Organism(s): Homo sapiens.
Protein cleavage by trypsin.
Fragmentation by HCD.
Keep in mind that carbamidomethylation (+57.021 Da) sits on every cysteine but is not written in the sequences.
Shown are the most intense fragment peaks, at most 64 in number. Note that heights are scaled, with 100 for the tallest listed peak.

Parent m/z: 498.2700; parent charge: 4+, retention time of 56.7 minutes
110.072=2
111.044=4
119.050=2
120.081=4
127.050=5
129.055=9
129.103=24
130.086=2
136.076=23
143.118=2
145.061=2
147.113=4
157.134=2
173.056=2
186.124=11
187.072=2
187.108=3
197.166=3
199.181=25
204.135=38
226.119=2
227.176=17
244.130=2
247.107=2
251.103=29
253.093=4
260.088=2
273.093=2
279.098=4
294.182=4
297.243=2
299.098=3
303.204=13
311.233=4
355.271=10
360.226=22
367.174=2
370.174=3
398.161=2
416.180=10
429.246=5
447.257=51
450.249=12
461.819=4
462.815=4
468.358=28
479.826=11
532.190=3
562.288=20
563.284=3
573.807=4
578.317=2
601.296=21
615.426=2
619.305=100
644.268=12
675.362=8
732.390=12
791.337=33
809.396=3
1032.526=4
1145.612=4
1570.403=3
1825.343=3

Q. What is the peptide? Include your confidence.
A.
#1 DYDHLFKLLIIGDSGVGK: 99%

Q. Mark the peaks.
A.
- imm(H), 110.072
- imm(F), 120.081
- int(SG-H2O), 127.050
- y1-H2O, 129.103
- y1-NH3, 130.086
- imm(Y), 136.076
- int(SG), 145.061
- y1, 147.113
- int(GD), 173.056
- y2-H2O, 186.124
- y2-NH3, 187.108
- int(LL-CO), 199.181
- y2, 204.135
- int(SGV-H2O), 226.119
- int(LL), 227.176
- int(SGV), 244.130
- a2, 251.103
- int(DH), 253.093
- int(GDS), 260.088
- b2, 279.098
- y3, 303.204
- int(KLL), 355.271
- y4, 360.226
- y5-H2O, 429.246
- y5, 447.257
- int(KLLI), 468.358
- y6, 562.288
- y7-H2O, 601.296
- y7, 619.305
- b5, 644.268
- y8, 732.390
- b6, 791.337
- b8, 1032.526
- b9, 1145.612

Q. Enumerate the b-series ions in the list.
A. b2, b5, b6, b8 and b9.

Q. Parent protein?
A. Ras-related protein Rab-35 (RAB35, Q15286), residues 4 to 21.

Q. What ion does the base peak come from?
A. At m/z 619.305 the ion is y7, which denotes the last 7 residues (GDSGVGK), charge 1+.

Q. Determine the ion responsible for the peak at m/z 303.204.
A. You are looking at y3 at m/z 303.204, which corresponds to the last 3 residues (VGK), charge 1+.